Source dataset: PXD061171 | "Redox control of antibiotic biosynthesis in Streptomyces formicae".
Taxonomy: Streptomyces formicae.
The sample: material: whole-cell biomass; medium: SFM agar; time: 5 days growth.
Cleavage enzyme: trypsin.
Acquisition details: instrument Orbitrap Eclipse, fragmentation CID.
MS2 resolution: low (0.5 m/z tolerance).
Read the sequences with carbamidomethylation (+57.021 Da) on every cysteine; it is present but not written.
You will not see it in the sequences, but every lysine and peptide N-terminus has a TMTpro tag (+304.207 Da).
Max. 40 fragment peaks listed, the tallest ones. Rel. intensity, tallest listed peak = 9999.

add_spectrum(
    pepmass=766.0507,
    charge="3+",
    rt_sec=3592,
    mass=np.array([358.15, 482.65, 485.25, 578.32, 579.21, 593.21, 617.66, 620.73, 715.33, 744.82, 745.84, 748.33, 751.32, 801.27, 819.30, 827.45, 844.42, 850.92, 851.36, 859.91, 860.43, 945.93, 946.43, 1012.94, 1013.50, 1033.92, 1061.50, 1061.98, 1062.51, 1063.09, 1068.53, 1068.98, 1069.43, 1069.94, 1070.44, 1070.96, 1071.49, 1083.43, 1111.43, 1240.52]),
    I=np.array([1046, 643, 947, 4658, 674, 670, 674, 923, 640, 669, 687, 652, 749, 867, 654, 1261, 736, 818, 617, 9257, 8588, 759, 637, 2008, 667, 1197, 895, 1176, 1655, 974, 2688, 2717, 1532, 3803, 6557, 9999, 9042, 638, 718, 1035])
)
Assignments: 485.25: y4 | 715.33: y6 | 358.15: y6++ | 844.42: y7 | 593.21: y10++ | 859.91: y15++ | 945.93: y17++ | 578.32: b3 | 819.30: b6 | 1111.43: b8 | 1240.52: b9 | 620.73: b9++ | 1012.94: b16++ | 1061.98: b17++ | 827.45: y7-NH3 | 850.92: y15-H2O++ | 801.27: b6-H2O | 1083.43: a8 | 579.21: b3 isotope
Top hit: TGDGPSYEELVETEGRPR - very high, 99%
Mods: only the fixed ones
Formula: C91[13C]7H155N25[15N]2O36
Calculated mass: 2295.1304 Da
Explained intensity: 35%
Protein match: Methionine synthase (KY5_1460c, A0A291Q4M2)
Residues: 964-981
Species: Streptomyces formicae
Neutral mass: 2295.130 Da
Order not shown by the fragments: G2-D3, G4-S6, Y7-E8, L10-V11, T13-E14, G15-R16